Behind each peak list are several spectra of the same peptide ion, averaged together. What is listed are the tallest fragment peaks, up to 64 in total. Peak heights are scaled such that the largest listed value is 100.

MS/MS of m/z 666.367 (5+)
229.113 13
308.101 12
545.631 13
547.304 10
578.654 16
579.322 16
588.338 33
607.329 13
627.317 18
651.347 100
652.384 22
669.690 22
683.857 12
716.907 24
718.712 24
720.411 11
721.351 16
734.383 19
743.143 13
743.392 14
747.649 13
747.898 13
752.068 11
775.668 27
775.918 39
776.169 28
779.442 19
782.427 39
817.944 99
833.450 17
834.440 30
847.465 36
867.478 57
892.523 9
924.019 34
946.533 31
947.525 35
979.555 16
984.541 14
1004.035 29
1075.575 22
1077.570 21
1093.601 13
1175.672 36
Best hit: DIIQNHLLQVFC(+57.02)LVAMEKPVSLKPEHIR (0.99)
Formula: C150H247N41O40S2
Monoisotopic mass: 3326.7995 Da
Stretches of unproven order: D1-I2, I3-H6, P19-V20, P24-R28
Peaks accounted for:
ion	m/z
b2	229.113
internal FC(+57.02)	308.101
y14^3+	545.631
y15^3+	578.654
y10^2+	588.338
y5	651.347
y11^2+	652.384
y17^3+	669.690
y12^2+	716.907
y18^3+	718.712
b6	721.351
y6	779.442
y13^2+	782.427
y14^2+	817.944
b7	834.440
y15^2+	867.478
y7	892.523
y16^2+	924.019
b8	947.525
y8	979.555
y17^2+	1004.035
b9	1075.575
y18^2+	1077.570
y10	1175.672

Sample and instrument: Taxon: Zea mays. The method of fragmentation was CID.